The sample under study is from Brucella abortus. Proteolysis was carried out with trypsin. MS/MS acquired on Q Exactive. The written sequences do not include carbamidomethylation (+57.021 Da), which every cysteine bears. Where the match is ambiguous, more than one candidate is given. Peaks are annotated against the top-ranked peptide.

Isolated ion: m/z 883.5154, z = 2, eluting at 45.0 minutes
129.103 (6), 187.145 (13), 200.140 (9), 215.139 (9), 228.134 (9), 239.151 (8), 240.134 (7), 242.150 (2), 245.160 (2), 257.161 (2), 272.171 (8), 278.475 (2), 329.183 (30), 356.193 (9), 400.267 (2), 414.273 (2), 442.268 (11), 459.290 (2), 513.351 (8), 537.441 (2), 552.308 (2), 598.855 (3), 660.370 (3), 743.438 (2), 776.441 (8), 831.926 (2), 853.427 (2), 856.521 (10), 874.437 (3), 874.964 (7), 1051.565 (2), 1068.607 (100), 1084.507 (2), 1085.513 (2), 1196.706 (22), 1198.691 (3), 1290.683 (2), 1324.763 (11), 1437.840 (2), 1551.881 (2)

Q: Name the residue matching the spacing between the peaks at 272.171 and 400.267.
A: It works out to 128.096, which fits lysine (K) (residue mass 128.095).

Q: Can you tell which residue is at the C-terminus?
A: Arginine, written R.

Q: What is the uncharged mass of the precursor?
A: That works out to 1765.016 Da: (m/z − 1.00728) × 2.

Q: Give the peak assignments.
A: 187.145: a2 | 200.140: IN-CO internal | 215.139: b2 | 228.134: IN internal | 242.150: LQ internal | 257.161: QK internal | 272.171: y2 | 329.183: b3 | 356.193: NLQ internal | 400.267: y3 | 414.273: a4 | 442.268: b4 | 513.351: y4 | 552.308: b5-H2O | 598.855: y10^2+ | 743.438: y6 | 776.441: y13^2+ | 856.521: y7 | 1051.565: y9-NH3 | 1068.607: y9 | 1196.706: y10 | 1324.763: y11 | 1437.840: y12 | 1551.881: y13

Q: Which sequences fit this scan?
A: TINLQKPDITELKPR
Match probability: 0.99

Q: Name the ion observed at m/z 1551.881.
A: The ion at m/z 1551.881 is y13, corresponding to the last 13 residues (NLQKPDITELKPR), charge 1+.

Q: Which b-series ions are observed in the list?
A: b2, b3 and b4.

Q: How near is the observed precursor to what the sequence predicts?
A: The error is +3.7 ppm relative to the theoretical m/z of 883.5122.

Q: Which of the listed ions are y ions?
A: y2, y3, y4, y6, y7, y9, y10, y11, y12 and y13.